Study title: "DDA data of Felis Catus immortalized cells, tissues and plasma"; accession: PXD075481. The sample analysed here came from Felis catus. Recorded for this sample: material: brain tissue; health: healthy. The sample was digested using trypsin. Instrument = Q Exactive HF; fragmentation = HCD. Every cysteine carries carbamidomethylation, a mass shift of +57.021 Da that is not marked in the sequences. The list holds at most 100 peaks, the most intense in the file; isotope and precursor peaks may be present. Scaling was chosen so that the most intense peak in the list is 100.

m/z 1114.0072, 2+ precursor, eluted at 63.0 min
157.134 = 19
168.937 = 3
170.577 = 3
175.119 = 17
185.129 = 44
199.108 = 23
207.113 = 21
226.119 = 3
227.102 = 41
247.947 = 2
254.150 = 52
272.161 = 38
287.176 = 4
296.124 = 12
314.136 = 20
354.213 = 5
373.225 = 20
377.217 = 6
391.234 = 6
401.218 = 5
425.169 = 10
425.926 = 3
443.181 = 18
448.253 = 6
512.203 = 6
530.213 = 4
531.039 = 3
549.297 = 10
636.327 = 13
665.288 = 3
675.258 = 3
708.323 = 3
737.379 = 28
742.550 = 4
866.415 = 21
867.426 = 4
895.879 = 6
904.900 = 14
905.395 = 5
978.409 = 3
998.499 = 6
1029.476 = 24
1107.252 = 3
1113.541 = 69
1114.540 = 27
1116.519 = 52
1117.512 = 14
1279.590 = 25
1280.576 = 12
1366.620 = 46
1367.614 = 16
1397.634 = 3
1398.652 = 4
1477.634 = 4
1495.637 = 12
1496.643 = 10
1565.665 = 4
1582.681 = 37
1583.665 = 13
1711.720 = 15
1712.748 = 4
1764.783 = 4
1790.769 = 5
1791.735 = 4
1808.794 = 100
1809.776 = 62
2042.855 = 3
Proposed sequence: IASFPESESYSYETSTATTR - 99%
Molecular formula: C96H143N23O38
Calculated monoisotopic mass: 2225.9964 Da
Precursor error: +1.5 ppm
Matched intensity: 68%
Backbone bonds with an ion: 17 of 19
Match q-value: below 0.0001
Protein: Microtubule associated protein 1B (MAP1B, A0ABI7Y8G7)
Fragment ions:
* 157.134 = a2
* 175.119 = y1
* 185.129 = b2
* 199.108 = int PE-CO
* 227.102 = int PE
* 254.150 = b3-H2O
* 272.161 = b3
* 296.124 = int PES-H2O
* 314.136 = int PES
* 377.217 = y3
* 401.218 = b4-H2O
* 448.253 = y4
* 530.213 = int PESES
* 549.297 = y5
* 636.327 = y6
* 737.379 = y7
* 866.415 = y8
* 867.426 = y8 13C
* 895.879 = y16-H2O(2+)
* 904.900 = y16(2+)
* 905.395 = y16(2+) 13C
* 1029.476 = y9
* 1116.519 = y10
* 1279.590 = y11
* 1366.620 = y12
* 1367.614 = y12 13C
* 1477.634 = y13-H2O
* 1495.637 = y13
* 1496.643 = y13 13C
* 1565.665 = y14-NH3
* 1582.681 = y14
* 1711.720 = y15
* 1790.769 = y16-H2O
* 1791.735 = y16-NH3
* 1808.794 = y16
* 2042.855 = y18